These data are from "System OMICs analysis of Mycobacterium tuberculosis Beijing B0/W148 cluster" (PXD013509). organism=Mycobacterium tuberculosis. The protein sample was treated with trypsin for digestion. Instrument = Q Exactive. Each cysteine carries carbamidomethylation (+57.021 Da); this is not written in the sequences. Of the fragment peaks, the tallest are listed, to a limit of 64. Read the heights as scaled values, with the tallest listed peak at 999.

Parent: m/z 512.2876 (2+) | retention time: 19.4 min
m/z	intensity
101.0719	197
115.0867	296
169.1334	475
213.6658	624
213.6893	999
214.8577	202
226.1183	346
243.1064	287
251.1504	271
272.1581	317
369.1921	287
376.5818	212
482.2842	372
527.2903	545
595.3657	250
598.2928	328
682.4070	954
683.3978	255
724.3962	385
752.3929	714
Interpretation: ANGVSLLHGR
Reliability: firm
Calculated monoisotopic mass: 1022.5621 Da
Error: -1.4 ppm
Cleavages seen: 5 of 9
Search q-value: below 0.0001
Source protein: Glycogen phosphorylase (glgP, P9WMW1)
Protein positions: 389-398
Taxon: Mycobacterium tuberculosis
Residues whose order the peaks leave open: A1-G3, H8-R10
Matched peaks:
243.1064	b3
369.1921	y3
482.2842	y4
595.3657	y5
682.4070	y6